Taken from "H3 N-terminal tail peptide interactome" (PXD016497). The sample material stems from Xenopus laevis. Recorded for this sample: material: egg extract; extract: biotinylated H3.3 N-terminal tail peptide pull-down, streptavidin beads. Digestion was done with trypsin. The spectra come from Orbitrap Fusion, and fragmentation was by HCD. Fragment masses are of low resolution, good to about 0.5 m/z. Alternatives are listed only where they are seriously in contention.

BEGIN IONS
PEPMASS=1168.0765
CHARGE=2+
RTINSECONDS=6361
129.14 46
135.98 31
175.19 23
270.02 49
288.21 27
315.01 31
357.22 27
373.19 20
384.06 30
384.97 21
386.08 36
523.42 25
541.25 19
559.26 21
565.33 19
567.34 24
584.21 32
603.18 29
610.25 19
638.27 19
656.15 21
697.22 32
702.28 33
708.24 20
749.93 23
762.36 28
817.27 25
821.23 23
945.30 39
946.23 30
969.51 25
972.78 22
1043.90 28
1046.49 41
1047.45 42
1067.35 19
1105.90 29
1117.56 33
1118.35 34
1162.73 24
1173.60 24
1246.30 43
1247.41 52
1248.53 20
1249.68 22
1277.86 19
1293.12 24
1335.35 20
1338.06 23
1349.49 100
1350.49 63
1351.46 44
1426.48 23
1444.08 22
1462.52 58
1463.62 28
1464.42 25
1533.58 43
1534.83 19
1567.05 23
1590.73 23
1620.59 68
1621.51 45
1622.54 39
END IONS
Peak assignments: y1 (175.19), y5 (603.18), y6 (702.28), y7 (817.27), y9 (945.30), y10 (1046.49), y11 (1117.56), y11 2+ (559.26), y12 (1246.30), y13 (1349.49), y14 (1462.52), y15 (1533.58), y16 (1620.59), b3 (288.21), b3-H2O (270.02), b6-H2O (584.21), b7-H2O (697.22), b10-NH3 (969.51), a4 (373.19), y9 isotope (946.23), y13 isotope (1350.49), y14 isotope (1463.62), y16 isotope (1621.51)
What it could be:
1. ISSINSISALCEATGADVEEVAR | confident
Matched intensity: 46% | Residues the ladder does not order: I1-S3, I4-I7, G15-A16, E19-A22